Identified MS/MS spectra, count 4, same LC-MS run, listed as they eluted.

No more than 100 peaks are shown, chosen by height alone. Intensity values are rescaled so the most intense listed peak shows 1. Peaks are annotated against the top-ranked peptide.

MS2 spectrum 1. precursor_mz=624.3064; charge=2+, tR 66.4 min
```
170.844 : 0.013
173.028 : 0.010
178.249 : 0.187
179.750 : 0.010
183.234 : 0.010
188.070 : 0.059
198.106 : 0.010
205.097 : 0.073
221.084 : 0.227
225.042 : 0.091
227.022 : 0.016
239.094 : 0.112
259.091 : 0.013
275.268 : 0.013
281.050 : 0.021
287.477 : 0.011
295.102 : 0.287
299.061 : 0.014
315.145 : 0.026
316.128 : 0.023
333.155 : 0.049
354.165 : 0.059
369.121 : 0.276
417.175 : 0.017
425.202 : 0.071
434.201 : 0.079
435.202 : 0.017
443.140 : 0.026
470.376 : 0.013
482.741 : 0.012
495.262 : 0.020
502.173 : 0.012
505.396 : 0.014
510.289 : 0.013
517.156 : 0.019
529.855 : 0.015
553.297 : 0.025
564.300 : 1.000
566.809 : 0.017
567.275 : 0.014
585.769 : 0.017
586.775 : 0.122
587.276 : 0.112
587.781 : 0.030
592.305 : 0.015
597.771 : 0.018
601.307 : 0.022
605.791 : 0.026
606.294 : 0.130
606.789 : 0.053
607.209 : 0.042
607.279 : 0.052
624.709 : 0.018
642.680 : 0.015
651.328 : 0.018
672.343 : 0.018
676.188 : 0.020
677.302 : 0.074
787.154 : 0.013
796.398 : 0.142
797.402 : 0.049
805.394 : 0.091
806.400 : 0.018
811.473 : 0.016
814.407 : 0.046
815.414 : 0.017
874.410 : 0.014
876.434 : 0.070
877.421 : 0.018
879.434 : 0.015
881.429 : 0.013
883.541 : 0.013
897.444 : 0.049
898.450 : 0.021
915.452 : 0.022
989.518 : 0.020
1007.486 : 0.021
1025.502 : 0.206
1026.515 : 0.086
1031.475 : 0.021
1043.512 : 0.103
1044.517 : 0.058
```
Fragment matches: y1 +W = 205.097, y2 +Q = 333.155, y3 +T = 434.201, y5 +GW = 677.302, y6 +K = 805.394, y7 +A = 876.434, y8 +L = 989.518, y8^2+ = 495.262, b2 +EE = 259.091, b7 = 814.407, b8 +T = 915.452, b9 +Q = 1043.512, y2-H2O = 315.145, y2-NH3 = 316.128, y3-NH3 = 417.175, b3-H2O = 354.165, b4-H2O = 425.202, b5-H2O = 553.297, b7-H2O = 796.398, b8-H2O = 897.444, b9-H2O = 1025.502, y3 M+1 = 435.202, b7-H2O M+1 = 797.402, y6 M+1 = 806.400, b7 M+1 = 815.414, b8-H2O M+1 = 898.450, b9-H2O M+1 = 1026.515, b9 M+1 = 1044.517
Candidates:
#1 EELAKGWTQW 99%
Molecular formula: C58H82N14O17; Error: +0.0 ppm; Matched intensity: 31%

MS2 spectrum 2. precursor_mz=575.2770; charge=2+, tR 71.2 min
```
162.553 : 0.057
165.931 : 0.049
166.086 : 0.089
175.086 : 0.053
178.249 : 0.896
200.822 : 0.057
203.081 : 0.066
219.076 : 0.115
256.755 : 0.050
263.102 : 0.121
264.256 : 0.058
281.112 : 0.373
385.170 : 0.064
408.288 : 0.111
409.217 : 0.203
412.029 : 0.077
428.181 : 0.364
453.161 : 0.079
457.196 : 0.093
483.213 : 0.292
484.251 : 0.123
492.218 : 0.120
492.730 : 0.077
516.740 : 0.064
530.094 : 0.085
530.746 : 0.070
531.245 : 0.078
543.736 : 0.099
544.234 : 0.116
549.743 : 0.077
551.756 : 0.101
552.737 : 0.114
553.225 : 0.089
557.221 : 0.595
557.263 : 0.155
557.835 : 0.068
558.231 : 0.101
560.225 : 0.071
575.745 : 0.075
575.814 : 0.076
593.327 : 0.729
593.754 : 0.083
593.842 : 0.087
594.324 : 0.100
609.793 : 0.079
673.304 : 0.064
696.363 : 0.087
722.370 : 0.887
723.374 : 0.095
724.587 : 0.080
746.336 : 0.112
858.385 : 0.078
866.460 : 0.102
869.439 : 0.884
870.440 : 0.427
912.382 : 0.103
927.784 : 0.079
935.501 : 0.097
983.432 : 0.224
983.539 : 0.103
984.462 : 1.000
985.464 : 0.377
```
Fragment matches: y1 +F = 166.086, y2 +D = 281.112, y3 +F = 428.181, y4 +E = 557.221, y7 +STI = 858.385, b5 = 593.327, b6 +E = 722.370, b7 +F = 869.439, b8 +D = 984.462, b8^2+ = 492.730, y2-H2O = 263.102, b6 M+1 = 723.374, b7 M+1 = 870.440, b8 M+1 = 985.464
Candidates:
#1 KYSTIEFDF 99%
Molecular formula: C55H76N10O17; Error: +0.4 ppm; Matched intensity: 53%

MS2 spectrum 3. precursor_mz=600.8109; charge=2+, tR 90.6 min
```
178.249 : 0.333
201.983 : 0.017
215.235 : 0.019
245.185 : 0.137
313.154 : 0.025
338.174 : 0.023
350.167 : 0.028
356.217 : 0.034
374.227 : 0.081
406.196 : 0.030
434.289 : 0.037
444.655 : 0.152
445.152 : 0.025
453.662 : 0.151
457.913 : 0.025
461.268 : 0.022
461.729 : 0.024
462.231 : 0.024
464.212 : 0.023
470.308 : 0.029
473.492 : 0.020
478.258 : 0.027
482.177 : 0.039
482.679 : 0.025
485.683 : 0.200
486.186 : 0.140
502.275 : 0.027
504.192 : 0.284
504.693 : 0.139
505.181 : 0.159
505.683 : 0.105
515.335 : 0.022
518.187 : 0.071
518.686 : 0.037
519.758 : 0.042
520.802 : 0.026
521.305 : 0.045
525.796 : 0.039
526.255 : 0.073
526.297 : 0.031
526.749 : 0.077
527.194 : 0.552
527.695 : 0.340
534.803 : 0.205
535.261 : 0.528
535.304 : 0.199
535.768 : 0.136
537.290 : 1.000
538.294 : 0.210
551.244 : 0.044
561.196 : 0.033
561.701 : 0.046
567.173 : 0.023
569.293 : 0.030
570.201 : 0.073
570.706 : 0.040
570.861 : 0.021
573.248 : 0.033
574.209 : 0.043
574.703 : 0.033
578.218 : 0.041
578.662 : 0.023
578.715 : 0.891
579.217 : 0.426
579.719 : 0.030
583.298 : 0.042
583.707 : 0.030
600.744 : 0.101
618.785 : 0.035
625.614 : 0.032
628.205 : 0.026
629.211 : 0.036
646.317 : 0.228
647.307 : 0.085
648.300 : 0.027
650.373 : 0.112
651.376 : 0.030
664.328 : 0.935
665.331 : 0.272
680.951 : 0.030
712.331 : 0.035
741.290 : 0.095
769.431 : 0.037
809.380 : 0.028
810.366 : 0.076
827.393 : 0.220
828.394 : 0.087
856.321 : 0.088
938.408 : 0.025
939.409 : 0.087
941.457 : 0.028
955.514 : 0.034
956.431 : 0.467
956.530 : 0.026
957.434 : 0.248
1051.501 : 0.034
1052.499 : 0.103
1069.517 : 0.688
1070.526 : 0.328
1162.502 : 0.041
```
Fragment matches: y2 +LL = 245.185, y3 +E = 374.227, y4 +Y = 537.290, y5 +I = 650.373, b3 +VYS = 350.167, b4 +N = 464.212, b5 +S = 551.244, b6 +I = 664.328, b7 +Y = 827.393, b8 +E = 956.431, b9 +L = 1069.517, y3-H2O = 356.217, b6-H2O = 646.317, b6-NH3 = 647.307, b7-H2O = 809.380, b7-NH3 = 810.366, b8-NH3 = 939.409, b9-H2O = 1051.501, b9-NH3 = 1052.499, int. IYE = 406.196, y4 M+1 = 538.294, y5 M+1 = 651.376, b6 M+1 = 665.331, b7 M+1 = 828.394, b8 M+1 = 957.434, b9 M+1 = 1070.526
Candidates:
#1 VYSNSIYELL 99%
Molecular formula: C56H85N11O18; Error: -0.1 ppm; Matched intensity: 44%

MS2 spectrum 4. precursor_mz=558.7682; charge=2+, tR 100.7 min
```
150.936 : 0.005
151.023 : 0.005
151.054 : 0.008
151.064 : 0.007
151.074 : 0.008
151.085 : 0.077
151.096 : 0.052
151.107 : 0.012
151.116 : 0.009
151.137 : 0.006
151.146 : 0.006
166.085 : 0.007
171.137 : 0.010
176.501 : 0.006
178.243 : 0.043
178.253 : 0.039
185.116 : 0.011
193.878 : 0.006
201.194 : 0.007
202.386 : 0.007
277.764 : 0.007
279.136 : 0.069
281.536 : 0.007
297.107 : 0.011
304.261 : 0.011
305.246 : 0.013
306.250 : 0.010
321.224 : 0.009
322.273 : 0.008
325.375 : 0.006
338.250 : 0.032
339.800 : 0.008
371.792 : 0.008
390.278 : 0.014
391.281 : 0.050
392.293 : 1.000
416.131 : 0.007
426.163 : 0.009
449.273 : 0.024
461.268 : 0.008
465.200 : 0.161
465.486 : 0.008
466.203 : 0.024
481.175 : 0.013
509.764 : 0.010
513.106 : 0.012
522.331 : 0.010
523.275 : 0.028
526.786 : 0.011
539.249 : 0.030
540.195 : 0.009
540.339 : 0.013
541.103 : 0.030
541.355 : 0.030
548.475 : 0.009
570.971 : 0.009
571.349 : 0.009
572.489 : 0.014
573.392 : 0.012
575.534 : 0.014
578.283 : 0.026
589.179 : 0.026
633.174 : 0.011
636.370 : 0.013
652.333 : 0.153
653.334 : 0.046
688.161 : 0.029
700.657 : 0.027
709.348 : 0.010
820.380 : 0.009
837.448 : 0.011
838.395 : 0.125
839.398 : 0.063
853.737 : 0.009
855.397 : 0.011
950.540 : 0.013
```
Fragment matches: y2 +LM(ox) = 279.136, y4 +GE = 465.200, y5 +L = 578.283, b3 +YFD = 426.163, b4 +L = 539.249, b5 +L = 652.333, b6 +G = 709.348, b7 +E = 838.395, b7-H2O = 820.380, y4 M+1 = 466.203, b5 M+1 = 653.334, b7 M+1 = 839.398
Candidates:
#1 YFDLLGELM(ox) 90%
Molecular formula: C52H77N9O16S; Error: +0.8 ppm; Matched intensity: 27%

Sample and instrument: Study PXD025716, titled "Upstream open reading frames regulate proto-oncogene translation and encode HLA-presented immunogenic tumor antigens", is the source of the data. Organism of origin: Homo sapiens. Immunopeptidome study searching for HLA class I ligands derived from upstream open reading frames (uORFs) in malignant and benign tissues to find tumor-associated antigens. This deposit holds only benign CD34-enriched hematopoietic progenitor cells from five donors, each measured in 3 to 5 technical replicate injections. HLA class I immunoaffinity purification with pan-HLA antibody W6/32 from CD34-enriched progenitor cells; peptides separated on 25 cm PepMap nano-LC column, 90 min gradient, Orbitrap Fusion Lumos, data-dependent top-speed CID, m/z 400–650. No protease digestion was performed before the peptides were measured. The method of fragmentation was CID.